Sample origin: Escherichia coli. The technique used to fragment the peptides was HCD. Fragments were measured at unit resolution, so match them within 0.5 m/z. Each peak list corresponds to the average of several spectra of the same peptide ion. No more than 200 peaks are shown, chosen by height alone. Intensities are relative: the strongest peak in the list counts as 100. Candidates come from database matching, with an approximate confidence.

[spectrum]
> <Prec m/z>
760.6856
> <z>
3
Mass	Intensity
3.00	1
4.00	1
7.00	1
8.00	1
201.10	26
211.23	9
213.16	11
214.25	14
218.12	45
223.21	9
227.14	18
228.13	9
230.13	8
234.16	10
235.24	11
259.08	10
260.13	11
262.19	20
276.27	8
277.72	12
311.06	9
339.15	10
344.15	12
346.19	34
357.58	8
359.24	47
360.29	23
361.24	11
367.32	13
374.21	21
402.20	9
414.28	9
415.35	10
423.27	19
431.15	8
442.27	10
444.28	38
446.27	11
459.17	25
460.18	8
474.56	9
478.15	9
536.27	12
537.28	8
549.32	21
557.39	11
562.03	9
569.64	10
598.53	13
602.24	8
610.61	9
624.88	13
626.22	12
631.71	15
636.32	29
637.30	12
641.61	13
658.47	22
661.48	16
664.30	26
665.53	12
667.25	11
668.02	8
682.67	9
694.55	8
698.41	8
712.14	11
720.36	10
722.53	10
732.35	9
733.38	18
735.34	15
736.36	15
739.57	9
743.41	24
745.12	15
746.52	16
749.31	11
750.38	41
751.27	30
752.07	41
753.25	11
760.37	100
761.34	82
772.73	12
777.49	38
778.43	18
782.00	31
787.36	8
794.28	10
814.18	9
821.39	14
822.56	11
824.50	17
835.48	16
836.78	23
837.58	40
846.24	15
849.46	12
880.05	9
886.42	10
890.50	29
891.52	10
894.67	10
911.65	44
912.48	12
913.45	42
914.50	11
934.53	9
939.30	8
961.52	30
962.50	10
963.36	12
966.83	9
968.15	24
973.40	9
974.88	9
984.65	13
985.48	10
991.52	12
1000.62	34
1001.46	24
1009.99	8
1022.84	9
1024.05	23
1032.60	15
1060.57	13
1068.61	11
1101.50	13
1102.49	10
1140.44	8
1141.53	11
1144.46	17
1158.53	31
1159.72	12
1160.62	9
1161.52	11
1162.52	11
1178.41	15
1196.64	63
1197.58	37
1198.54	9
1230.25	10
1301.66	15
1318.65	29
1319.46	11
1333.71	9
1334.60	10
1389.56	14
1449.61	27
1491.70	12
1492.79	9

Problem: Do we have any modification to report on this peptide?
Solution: Yes, the following: carbamidomethylation on C2.

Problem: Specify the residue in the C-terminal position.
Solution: Lysine, symbol K.

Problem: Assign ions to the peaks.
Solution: [(218.12, "b_2"), (276.27, "y_2"), (346.19, "b_3"), (444.28, "y_4"), (459.17, "b_4"), (460.18, "b_4 M+1"), (557.39, "y_5"), (658.47, "y_6"), (746.52, "y_13 2+"), (782.00, "y_14 2+"), (821.39, "y_7"), (846.24, "y_15 2+ or b_8"), (911.65, "y_16 2+"), (968.15, "y_17 2+"), (984.65, "y_8"), (985.48, "y_8 M+1"), (1196.64, "y_10"), (1197.58, "y_10 M+1"), (1333.71, "y_11"), (1491.70, "y_13"), (1492.79, "y_13 M+1")]

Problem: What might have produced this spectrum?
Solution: GC[+57.0215]QLMQAGTHPDYYTLAPEK
How sure: 99%

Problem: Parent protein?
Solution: DNA polymerase III subunit delta' (holB, P28631), residues 64 to 83.

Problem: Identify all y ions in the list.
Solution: y2, y4, y5, y6, y7, y8, y10, y11, y13, y14, y16 and y17.

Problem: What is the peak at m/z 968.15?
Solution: The signal at m/z 968.15 corresponds to y_17 2+, namely the last 17 residues (LMQAGTHPDYYTLAPEK), charge 2+.